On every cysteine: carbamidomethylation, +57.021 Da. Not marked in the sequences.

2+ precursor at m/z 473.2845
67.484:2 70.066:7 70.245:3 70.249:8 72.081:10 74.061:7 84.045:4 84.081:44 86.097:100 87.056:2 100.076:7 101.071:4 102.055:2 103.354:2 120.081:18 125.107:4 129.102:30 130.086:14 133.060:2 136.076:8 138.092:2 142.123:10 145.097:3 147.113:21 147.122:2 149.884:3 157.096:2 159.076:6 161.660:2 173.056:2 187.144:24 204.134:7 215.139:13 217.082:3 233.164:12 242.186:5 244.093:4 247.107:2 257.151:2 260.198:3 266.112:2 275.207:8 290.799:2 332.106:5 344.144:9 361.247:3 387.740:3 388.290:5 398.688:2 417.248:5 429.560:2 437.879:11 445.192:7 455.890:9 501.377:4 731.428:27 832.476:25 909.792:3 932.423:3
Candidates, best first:
#1 LTDDILKK (confidence 0.99)
Theoretical neutral mass: 944.5542 Da | Mass error: +0.2 ppm | Intensity explained: 65% | Bond coverage: 6 of 7 | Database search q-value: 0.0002 | Residues whose order the peaks leave open: none
Peak annotations: 74.06 [immonium T] | 84.08 [immonium K-NH3] | 86.10 [immonium L/I] | 129.10 [y1-H2O] | 130.09 [y1-NH3] | 147.11 [y1] | 187.14 [a2] | 215.14 [b2] | 217.08 [TD internal] | 242.19 [LK internal] | 275.21 [y2] | 332.11 [TDD internal] | 344.14 [DDI internal] | 388.29 [y3] | 445.19 [b4] | 501.38 [y4] | 731.43 [y6] | 832.48 [y7]

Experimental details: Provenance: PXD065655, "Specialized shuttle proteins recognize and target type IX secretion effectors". Species: Flavobacterium johnsoniae. Proteolytic enzyme: trypsin. The data come from Q Exactive Plus. Note that fragments of known charge are reported as if singly charged.